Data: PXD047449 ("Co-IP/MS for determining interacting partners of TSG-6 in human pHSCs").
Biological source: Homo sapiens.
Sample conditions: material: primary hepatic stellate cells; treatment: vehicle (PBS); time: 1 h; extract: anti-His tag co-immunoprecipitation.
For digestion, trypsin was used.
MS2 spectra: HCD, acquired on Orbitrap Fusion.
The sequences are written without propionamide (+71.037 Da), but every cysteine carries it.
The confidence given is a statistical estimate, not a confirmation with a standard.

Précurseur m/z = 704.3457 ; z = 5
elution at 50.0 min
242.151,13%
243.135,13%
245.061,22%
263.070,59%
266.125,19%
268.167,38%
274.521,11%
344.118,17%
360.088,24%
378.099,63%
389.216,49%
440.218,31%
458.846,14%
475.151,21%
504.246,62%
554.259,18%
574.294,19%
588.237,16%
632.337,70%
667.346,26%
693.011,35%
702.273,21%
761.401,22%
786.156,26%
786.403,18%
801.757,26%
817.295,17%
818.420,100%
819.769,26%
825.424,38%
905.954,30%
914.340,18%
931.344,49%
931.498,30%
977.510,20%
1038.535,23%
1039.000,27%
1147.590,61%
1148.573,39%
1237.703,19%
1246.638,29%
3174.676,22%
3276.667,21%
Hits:
1. N(+0.98)M(+15.99)DPLNDNIATLLHQSSDKFVSELWKDVDR (almost certain, 99%)
Elemental formula: C152H237N41O53S; Calculated mass: 3516.6831 Da; Cleavages seen: 18 of 29; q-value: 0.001; Order taken from the database: N1-M2, T11-Q15, S16-D18, K19-F20, S22-E23, V28-R30
Peak annotations: internal EL 243.135, b2-18 245.061, b2 263.070, internal HQ 266.125, b3-18 360.088, b3 378.099, y3 389.216, internal DPLN 440.218, b4 475.151, y4 504.246, internal PLNDN 554.259, y9^2 574.294, b5 588.237, y5 632.337, internal PLNDNI 667.346, b6 702.273, y12^2 761.401, y20^3 801.757, b7 817.295, y6 818.420, y21^3 825.424, y15^2 905.954, b8 931.344, y7 931.498, y25^3 977.510, y9 1147.590, y10 1246.638